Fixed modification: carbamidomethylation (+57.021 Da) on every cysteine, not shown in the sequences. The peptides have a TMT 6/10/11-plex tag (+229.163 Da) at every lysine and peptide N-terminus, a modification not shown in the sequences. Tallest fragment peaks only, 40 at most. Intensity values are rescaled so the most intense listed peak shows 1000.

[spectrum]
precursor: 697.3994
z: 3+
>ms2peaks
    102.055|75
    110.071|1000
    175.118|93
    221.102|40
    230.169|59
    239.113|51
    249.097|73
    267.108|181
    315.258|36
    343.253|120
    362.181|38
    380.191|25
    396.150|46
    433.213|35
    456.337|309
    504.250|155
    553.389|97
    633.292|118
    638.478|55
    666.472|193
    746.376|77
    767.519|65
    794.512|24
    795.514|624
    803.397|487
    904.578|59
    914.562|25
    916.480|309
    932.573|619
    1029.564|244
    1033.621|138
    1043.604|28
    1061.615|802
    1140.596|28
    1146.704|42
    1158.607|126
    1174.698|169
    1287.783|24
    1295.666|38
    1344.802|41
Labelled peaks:
m/z 175.12: y1
m/z 433.21: y4
m/z 504.25: y5
m/z 633.29: y6
m/z 746.38: y7
m/z 803.40: y8
m/z 916.48: y9
m/z 1029.56: y10
m/z 1158.61: y11
m/z 1295.67: y12
m/z 343.25: b1
m/z 456.34: b2
m/z 553.39: b3
m/z 666.47: b4
m/z 795.51: b5
m/z 932.57: b6
m/z 1061.62: b7
m/z 1174.70: b8
m/z 1287.78: b9
m/z 1344.80: b10
m/z 1140.60: y11-H2O
m/z 914.56: b6-H2O
m/z 1043.60: b7-H2O
m/z 315.26: a1
m/z 638.48: a4
m/z 767.52: a5
m/z 904.58: a6
m/z 1033.62: a7
m/z 1146.70: a8
m/z 239.11: int(EH-CO)
m/z 249.10: int(EH-H2O)
m/z 267.11: int(EH)
m/z 362.18: int(IEH-H2O)
m/z 380.19: int(IEH)
m/z 396.15: int(EHE)
m/z 102.06: immonium E
m/z 110.07: immonium H
m/z 230.17: whole tag
Proposed peptide: ILPIEHELLGIEASGNR - almost certain
Precursor error: +1.4 ppm; Bond coverage: 14 of 16; Precursor neutral mass: 2089.176 Da; Specificity: one end was not made by the enzyme; Residues whose order the peaks leave open: S14-N16

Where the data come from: Derived from Nematostella vectensis. Sample conditions: material: decellularized mesoglea (extracellular matrix). Proteolysis: trypsin. MS/MS acquired on Q Exactive.